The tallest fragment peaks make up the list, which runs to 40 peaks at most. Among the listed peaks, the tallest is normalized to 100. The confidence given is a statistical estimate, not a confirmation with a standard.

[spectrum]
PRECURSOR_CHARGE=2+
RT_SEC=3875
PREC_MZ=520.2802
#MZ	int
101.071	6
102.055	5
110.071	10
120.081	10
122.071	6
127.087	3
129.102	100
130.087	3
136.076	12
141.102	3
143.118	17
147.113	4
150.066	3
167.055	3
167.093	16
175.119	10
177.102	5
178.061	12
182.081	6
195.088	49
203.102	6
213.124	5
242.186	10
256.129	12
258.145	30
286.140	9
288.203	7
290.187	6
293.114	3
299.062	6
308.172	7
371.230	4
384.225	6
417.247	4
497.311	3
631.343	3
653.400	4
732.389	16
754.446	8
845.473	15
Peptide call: GHITVDELR
Confidence in the match: 99%
Modifications: none
Calculated monoisotopic mass: 1038.5458 Da
Backbone bonds with an ion: 6 of 8
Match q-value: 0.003
Source protein: Calmodulin-like protein 5 (CALML5, Q9NZT1)
Location: 96-104
Fragment assignments: b2 = 195.088, a2 = 167.093, y6 = 732.389, y7 = 845.473, H immonium = 110.071, y1 = 175.119, b3 = 308.172, y2 = 288.203, E immonium = 102.055, y3 = 417.247, y5 = 631.343

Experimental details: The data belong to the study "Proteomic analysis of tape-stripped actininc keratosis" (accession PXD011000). Species sampled: Homo sapiens. Sample conditions: material: skin stratum corneum (tape strip); clinical group: actinic keratosis lesion. The digestion used trypsin. The measurements used Q Exactive as the mass spectrometer and HCD for fragmentation.